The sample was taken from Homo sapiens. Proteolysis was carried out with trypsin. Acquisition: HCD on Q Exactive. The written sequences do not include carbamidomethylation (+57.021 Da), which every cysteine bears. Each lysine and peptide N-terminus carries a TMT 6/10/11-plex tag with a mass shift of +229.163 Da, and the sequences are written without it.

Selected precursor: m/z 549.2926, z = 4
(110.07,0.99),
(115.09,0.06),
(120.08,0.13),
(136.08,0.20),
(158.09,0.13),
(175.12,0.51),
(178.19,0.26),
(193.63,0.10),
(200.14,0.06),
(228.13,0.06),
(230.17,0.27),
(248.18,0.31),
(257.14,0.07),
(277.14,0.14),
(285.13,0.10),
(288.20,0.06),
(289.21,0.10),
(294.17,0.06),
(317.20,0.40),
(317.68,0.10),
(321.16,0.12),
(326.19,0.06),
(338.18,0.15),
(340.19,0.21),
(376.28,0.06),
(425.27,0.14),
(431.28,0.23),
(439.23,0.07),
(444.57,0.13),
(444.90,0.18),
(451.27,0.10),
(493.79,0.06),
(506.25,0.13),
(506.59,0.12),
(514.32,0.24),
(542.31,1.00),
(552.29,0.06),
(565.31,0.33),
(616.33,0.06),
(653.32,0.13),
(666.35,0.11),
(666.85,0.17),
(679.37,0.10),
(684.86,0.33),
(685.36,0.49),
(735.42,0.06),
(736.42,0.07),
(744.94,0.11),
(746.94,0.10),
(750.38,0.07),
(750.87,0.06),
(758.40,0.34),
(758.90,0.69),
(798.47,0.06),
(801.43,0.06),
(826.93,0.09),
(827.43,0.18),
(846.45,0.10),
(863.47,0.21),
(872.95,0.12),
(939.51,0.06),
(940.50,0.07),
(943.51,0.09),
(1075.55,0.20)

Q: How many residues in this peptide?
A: Length: 16 residues.

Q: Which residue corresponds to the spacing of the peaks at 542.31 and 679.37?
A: The separation is 137.06, consistent with histidine (H) at residue mass 137.06.

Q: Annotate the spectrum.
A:
| m/z | ion |
|---|---|
| 175.12 | y1 |
| 338.18 | y2 |
| 451.27 | y3 |
| 565.31 | y4 |
| 735.42 | y6 |
| 863.47 | y7 |
| 1075.55 | y9 |
| 616.33 | y10++ |
| 684.86 | y11++ |
| 758.40 | y12++ |
| 826.93 | y13++ |
| 317.20 | b1 |
| 542.31 | b3 |
| 679.37 | b4 |
| 340.19 | b4++ |
| 666.35 | b9++ |
| 444.57 | b9+++ |
| 158.09 | y1-NH3 |
| 321.16 | y2-NH3 |
| 846.45 | y7-NH3 |
| 289.21 | a1 |
| 514.32 | a3 |
| 200.14 | internal IN-CO |
| 228.13 | internal IN |
| 257.14 | internal HF-CO |
| 285.13 | internal HF |
| 294.17 | internal HR |
| 506.25 | internal HRPD |
| 110.07 | H immonium |
| 120.08 | F immonium |
| 136.08 | Y immonium |
| 230.17 | cleaved tag |
| 444.90 | b9+++ 13C |
| 666.85 | b9++ 13C |
| 685.36 | y11++ 13C |

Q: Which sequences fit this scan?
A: SPQHFHRPDQGINIYR, 99%

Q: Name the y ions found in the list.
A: y1, y2, y3, y4, y6, y7, y9, y10, y11, y12 and y13.

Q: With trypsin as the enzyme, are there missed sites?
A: None.